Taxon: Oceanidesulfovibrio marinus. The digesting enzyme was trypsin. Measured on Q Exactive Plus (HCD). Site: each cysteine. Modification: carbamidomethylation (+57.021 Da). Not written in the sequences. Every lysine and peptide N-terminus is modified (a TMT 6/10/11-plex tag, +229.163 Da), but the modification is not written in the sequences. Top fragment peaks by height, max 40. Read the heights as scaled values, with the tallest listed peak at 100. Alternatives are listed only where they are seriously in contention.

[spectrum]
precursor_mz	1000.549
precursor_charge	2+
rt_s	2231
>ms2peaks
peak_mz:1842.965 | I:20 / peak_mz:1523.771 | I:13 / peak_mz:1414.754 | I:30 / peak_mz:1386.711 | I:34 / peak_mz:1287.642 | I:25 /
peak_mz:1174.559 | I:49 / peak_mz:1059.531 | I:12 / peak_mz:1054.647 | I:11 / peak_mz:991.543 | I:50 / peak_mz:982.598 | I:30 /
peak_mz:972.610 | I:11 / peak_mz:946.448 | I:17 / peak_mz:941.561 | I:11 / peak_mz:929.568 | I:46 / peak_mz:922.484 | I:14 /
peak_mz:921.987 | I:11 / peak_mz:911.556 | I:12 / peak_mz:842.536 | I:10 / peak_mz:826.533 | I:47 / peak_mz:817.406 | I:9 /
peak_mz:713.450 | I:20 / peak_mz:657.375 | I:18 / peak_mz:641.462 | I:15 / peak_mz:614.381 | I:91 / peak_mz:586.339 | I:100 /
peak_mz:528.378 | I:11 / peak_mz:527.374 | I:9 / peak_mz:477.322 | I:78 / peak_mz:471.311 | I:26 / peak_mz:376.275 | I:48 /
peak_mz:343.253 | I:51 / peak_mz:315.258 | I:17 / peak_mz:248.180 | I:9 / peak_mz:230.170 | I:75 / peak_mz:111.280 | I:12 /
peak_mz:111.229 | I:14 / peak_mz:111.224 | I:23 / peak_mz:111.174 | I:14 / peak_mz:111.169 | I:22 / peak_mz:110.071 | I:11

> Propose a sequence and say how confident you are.
LQDACELDLVHTK [high, 99%]

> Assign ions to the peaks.
b3	586.339
y3	614.381
y2	477.322
whole tag	230.170
b1	343.253
precursor-H2O²⁺	991.543
b8	1174.559
y1	376.275
y5	826.533
b10	1386.711
y10	1414.754
b2	471.311
b9	1287.642
y4	713.450
b4	657.375
b6	946.448
a1	315.258
b11	1523.771
b7	1059.531
y7	1054.647
y6	941.561
Imm-H	110.071
b5	817.406

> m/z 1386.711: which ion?
m/z: 1386.711 | Ion: b10 | Description: the first 10 residues (LQDACELDLV), charge 1+

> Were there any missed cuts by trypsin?
It has none.

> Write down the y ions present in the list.
y1, y2, y3, y4, y5, y6, y7 and y10.